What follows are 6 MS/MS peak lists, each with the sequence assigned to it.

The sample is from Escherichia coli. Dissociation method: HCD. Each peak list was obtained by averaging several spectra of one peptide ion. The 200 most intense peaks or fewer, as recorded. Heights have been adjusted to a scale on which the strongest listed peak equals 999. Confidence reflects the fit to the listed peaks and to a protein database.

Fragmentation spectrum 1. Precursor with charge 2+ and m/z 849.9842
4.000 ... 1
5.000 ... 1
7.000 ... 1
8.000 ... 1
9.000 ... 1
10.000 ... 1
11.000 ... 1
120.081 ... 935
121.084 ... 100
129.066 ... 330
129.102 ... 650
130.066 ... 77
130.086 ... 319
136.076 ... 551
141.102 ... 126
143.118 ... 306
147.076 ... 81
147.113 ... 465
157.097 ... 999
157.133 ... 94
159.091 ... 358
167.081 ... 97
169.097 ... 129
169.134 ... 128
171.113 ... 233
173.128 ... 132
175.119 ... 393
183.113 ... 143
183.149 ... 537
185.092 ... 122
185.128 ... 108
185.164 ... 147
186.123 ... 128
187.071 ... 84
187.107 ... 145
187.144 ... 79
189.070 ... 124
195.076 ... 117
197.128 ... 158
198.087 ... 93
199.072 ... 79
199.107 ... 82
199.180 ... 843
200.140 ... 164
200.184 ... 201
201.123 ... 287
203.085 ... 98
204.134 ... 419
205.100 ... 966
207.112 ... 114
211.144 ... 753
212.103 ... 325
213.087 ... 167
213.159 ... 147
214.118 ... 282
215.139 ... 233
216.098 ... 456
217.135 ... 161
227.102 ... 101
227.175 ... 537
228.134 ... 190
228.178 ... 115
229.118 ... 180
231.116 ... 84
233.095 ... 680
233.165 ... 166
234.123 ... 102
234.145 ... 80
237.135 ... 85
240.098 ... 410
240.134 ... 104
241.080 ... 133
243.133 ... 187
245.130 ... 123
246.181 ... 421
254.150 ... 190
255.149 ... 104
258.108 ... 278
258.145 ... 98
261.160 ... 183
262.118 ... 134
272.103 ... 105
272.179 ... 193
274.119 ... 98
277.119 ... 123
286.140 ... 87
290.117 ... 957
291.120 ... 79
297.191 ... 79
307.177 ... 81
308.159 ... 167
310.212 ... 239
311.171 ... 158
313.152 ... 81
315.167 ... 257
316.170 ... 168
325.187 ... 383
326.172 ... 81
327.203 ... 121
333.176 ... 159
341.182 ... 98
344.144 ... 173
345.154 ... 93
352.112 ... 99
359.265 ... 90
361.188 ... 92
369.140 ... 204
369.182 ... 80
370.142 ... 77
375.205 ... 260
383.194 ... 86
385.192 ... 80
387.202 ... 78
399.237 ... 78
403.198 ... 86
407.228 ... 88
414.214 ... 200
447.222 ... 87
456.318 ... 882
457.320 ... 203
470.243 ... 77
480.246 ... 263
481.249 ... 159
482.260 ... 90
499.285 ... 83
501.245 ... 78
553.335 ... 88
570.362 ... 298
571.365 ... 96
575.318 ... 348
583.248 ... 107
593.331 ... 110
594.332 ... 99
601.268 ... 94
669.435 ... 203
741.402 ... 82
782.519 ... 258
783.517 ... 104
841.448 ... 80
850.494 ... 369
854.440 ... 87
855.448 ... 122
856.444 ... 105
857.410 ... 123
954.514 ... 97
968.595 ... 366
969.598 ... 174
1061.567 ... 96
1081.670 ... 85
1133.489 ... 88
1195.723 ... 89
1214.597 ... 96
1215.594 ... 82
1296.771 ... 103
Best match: TMGLTNLWLVNPLVK
ID confidence: 99%
Taxon: Escherichia coli | Order taken from the database: T1-M2
Matched peaks: 147.113 = y1, 246.181 = y2, 359.265 = y3, 456.318 = y4, 570.362 = y5, 669.435 = y6, 782.519 = y7, 968.595 = y8, 1081.670 = y9, 1195.723 = y10, 1296.771 = y11, 233.095 = b2, 290.117 = b3, 403.198 = b4, 129.102 = y1-H2O, 130.086 = y1-NH3, 553.335 = y5-NH3, 272.103 = b3-H2O, 385.192 = b4-H2O, 601.268 = b6-NH3, 205.100 = a2, 262.118 = a3, 375.205 = a4, 310.212 = PLV internal, 311.171 = VNP internal, 325.187 = NPL internal, 327.203 = LVN internal, 399.237 = WLV internal, 414.214 = NLW internal, 159.091 = W immonium, 291.120 = b3 iso1, 457.320 = y4 iso1, 571.365 = y5 iso1, 783.517 = y7 iso1, 969.598 = y8 iso1

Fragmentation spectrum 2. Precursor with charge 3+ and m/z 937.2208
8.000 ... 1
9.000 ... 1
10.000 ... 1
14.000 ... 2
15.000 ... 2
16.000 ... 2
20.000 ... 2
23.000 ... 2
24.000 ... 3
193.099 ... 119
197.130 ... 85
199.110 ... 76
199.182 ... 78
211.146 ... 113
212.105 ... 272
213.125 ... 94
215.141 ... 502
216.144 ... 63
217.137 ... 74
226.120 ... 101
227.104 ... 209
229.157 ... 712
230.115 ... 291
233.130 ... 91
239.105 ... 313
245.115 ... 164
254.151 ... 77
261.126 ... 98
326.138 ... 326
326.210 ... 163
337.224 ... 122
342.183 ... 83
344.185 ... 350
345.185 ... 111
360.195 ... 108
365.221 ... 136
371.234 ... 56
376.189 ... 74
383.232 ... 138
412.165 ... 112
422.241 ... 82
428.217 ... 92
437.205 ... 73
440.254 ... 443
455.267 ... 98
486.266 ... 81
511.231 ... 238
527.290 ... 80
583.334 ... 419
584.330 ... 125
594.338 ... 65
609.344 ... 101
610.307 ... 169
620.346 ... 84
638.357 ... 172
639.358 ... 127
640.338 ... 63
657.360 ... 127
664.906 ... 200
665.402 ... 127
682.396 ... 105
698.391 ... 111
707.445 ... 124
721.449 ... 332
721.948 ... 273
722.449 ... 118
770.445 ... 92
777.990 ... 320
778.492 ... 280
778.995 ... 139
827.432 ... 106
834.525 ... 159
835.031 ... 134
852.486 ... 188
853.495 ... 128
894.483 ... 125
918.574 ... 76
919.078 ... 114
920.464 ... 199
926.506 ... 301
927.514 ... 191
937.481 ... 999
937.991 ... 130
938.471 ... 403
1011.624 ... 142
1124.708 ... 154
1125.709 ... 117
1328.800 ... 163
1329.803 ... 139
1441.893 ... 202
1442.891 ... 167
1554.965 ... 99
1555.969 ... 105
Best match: TAANSLVLKIIFGIIIVSFILTGVSGY
ID confidence: 90%
Taxon: Escherichia coli | Order taken from the database: T1-V7, K9-I10, F12-G13, V17-V24, G26-Y27
Matched peaks: 239.105 = y2, 326.138 = y3, 657.360 = b7, 770.445 = b8, 1011.624 = b10, 1124.708 = b11, 1328.800 = b13, 664.906 = b13++, 1441.893 = b14, 721.449 = b14++, 1554.965 = b15, 777.990 = b15++, 834.525 = b16++, 226.120 = b3-H2O, 640.338 = b7-NH3, 918.574 = b18-H2O++, 919.078 = b18-NH3++, 371.234 = LTGV internal, 665.402 = b13++ iso1, 721.948 = b14++ iso1, 722.449 = b14++ iso2, 778.492 = b15++ iso1, 778.995 = b15++ iso2, 835.031 = b16++ iso1, 1125.709 = b11 iso1, 1329.803 = b13 iso1, 1442.891 = b14 iso1, 1555.969 = b15 iso1

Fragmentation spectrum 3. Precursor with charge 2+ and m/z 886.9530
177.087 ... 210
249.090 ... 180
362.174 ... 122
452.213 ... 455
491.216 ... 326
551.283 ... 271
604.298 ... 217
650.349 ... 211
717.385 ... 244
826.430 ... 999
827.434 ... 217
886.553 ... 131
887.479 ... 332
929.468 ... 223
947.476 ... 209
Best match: TM(+15.99)LELLETPPAGEVVTG
ID confidence: 90%
Taxon: Escherichia coli | Order taken from the database: T1-M2, E7-T8, P9-V15, T16-G17
Matched peaks: 177.087 = y2, 826.430 = y9, 249.090 = b2, 362.174 = b3, 491.216 = b4, 604.298 = b5, 717.385 = b6, 947.476 = b8, 929.468 = b8-H2O, 452.213 = PPAGE internal, 551.283 = PPAGEV internal, 827.434 = y9 iso1

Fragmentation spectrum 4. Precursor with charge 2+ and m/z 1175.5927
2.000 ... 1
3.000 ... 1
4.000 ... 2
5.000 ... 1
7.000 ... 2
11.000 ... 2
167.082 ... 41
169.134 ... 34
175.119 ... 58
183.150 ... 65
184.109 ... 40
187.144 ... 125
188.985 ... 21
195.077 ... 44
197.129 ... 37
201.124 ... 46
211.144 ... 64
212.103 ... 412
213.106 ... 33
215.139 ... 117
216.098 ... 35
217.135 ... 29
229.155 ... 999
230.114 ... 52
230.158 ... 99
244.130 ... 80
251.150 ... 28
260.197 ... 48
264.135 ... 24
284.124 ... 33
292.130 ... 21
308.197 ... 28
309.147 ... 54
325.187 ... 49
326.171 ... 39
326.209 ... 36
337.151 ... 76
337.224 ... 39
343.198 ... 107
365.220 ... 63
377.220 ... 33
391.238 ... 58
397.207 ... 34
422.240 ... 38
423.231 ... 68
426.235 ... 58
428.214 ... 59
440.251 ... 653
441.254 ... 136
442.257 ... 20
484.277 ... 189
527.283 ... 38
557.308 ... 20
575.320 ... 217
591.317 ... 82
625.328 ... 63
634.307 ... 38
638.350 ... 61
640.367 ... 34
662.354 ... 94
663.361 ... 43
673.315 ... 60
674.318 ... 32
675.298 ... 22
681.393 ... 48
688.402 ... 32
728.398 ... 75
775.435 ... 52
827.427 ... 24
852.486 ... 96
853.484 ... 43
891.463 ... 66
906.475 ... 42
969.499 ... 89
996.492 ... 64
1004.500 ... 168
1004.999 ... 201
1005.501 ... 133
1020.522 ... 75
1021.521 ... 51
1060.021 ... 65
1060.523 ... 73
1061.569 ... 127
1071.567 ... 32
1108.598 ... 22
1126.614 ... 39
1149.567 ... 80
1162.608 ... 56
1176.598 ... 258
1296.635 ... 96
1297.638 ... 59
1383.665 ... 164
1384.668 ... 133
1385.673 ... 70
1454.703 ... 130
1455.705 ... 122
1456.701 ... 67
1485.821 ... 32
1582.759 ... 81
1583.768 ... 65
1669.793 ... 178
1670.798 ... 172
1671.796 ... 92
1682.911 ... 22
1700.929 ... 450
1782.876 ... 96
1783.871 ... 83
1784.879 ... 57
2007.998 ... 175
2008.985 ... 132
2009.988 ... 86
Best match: TLQPQLSQASFENMLAAEMLK
ID confidence: 99%
Order taken from the database: T1-L2, A17-E18, L20-K21
Matched peaks: 260.197 = y2, 391.238 = y3, 591.317 = y5, 662.354 = y6, 775.435 = y7, 906.475 = y8, 1020.522 = y9, 1149.567 = y10, 1296.635 = y11, 1383.665 = y12, 1454.703 = y13, 1582.759 = y14, 1669.793 = y15, 1782.876 = y16, 2007.998 = y18, 1004.500 = y18++, 215.139 = b2, 343.198 = b3, 440.251 = b4, 681.393 = b6, 1060.021 = y19-NH3++, 197.129 = b2-H2O, 325.187 = b3-H2O, 326.171 = b3-NH3, 422.240 = b4-H2O, 187.144 = a2, 426.235 = PQLS internal, 625.328 = PQLSQA internal, 441.254 = b4 iso1, 442.257 = b4 iso2, 663.361 = y6 iso1, 1004.999 = y18++ iso1, 1005.501 = y18++ iso2, 1021.521 = y9 iso1, 1060.523 = y19-NH3++ iso1, 1297.638 = y11 iso1, 1384.668 = y12 iso1, 1385.673 = y12 iso2, 1455.705 = y13 iso1, 1456.701 = y13 iso2, 1583.768 = y14 iso1, 1670.798 = y15 iso1, 1671.796 = y15 iso2, 1783.871 = y16 iso1, 1784.879 = y16 iso2, 2008.985 = y18 iso1, 2009.988 = y18 iso2

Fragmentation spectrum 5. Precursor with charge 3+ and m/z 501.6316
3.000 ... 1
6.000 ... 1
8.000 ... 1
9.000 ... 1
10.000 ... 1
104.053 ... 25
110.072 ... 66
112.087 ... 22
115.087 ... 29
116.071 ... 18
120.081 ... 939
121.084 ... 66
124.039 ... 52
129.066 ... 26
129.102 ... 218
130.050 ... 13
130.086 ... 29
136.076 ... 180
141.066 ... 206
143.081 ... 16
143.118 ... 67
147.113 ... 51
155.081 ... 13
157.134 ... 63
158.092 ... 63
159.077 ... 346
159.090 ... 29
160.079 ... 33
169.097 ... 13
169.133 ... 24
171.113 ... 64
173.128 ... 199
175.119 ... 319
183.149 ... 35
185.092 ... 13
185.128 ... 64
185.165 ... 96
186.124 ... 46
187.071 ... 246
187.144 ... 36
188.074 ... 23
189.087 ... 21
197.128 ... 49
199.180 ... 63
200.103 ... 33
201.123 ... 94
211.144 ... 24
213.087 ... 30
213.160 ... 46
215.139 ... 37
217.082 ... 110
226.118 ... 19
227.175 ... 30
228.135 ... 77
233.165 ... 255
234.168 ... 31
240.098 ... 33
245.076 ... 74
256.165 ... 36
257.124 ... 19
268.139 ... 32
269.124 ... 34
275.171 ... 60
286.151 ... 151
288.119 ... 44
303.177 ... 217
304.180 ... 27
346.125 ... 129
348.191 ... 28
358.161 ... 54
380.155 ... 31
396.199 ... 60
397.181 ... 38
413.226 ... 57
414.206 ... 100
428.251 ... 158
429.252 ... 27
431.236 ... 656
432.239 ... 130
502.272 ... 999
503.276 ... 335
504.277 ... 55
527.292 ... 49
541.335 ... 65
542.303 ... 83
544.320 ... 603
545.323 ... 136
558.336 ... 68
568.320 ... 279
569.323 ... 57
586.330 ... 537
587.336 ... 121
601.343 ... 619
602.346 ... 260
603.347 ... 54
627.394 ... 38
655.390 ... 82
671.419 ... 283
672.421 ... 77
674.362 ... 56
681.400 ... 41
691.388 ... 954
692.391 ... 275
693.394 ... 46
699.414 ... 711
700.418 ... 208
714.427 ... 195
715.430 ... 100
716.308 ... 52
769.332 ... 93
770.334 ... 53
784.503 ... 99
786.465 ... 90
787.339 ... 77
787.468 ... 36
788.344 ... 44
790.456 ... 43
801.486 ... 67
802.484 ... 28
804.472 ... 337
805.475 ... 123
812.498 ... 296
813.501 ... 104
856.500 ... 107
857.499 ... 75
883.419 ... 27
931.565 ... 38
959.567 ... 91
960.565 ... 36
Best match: SRVAATILFLQQR
ID confidence: 99%
Taxon: Escherichia coli | Order taken from the database: S1-T6
Matched peaks: 175.119 = y1, 303.177 = y2, 431.236 = y3, 544.320 = y4, 691.388 = y5, 804.472 = y6, 586.330 = b6, 699.414 = b7, 812.498 = b8, 959.567 = b9, 158.092 = y1-NH3, 286.151 = y2-NH3, 413.226 = y3-H2O, 414.206 = y3-NH3, 527.292 = y4-NH3, 674.362 = y5-NH3, 568.320 = b6-H2O, 681.400 = b7-H2O, 558.336 = a6, 671.419 = a7, 784.503 = a8, 931.565 = a9, 115.087 = AA-CO internal, 143.081 = AA internal, 143.118 = VA-CO internal, 171.113 = VA internal, 187.144 = TI-CO internal, 197.128 = TI-H2O internal, 199.180 = IL-CO internal, 215.139 = TI internal, 227.175 = IL internal, 257.124 = QQ internal, 112.087 = R-NH3 immonium, 120.081 = F immonium, 121.084 = F immonium iso1, 304.180 = y2 iso1, 432.239 = y3 iso1, 545.323 = y4 iso1, 569.323 = b6-H2O iso1, 587.336 = b6 iso1, 672.421 = a7 iso1, 692.391 = y5 iso1, 693.394 = y5 iso2, 700.418 = b7 iso1, 805.475 = y6 iso1, 813.501 = b8 iso1, 960.565 = b9 iso1

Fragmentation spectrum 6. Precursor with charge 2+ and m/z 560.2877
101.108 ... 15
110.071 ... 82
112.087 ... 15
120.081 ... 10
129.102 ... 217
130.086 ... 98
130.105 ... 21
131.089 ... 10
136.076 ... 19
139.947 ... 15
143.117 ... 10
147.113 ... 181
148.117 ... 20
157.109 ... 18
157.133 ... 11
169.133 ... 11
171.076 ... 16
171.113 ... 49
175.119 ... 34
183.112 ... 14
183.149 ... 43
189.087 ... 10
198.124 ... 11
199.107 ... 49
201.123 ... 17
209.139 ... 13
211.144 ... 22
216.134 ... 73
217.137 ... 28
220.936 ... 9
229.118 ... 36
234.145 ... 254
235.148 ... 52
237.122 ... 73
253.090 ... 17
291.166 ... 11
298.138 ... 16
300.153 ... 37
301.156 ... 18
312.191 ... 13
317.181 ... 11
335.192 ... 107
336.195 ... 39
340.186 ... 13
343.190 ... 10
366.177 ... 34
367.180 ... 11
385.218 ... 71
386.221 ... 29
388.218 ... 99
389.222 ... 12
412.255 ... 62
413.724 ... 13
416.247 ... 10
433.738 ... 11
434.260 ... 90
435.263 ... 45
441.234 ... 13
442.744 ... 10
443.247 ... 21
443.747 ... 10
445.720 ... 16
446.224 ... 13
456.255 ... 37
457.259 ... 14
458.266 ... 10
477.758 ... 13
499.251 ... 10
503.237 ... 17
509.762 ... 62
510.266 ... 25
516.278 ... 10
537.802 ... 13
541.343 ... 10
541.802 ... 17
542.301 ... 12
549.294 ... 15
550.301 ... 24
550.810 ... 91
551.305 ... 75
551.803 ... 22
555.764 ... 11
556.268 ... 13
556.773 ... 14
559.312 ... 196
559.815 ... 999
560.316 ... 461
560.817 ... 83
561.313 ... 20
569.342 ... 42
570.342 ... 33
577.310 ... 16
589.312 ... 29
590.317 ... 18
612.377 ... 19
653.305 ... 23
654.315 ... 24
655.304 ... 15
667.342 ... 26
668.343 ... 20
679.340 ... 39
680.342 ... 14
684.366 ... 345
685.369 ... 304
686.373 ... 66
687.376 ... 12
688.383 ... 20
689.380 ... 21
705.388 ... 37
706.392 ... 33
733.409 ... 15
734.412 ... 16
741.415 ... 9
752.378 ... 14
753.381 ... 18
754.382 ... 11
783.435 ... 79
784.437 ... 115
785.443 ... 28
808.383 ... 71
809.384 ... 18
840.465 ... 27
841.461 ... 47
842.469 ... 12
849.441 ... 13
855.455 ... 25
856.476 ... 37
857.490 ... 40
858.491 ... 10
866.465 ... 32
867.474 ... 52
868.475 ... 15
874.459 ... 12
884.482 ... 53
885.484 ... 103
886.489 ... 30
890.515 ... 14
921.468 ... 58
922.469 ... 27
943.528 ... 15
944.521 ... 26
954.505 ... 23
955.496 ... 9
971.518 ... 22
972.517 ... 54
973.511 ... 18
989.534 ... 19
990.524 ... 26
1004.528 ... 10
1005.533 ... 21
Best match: TPLEYQPGSK
ID confidence: 99%
Taxon: Escherichia coli | Order taken from the database: none
Matched peaks: 147.113 = y1, 234.145 = y2, 291.166 = y3, 388.218 = y4, 516.278 = y5, 679.340 = y6, 808.383 = y7, 921.468 = y8, 509.762 = y9++, 199.107 = b2, 312.191 = b3, 441.234 = b4, 129.102 = y1-H2O, 130.086 = y1-NH3, 216.134 = y2-H2O, 499.251 = y5-NH3, 171.113 = a2, 340.186 = PLE internal, 101.108 = K immonium, 136.076 = Y immonium, 130.105 = y1-H2O iso1, 131.089 = y1-NH3 iso1, 148.117 = y1 iso1, 217.137 = y2-H2O iso1, 235.148 = y2 iso1, 389.222 = y4 iso1, 510.266 = y9++ iso1, 680.342 = y6 iso1, 809.384 = y7 iso1, 922.469 = y8 iso1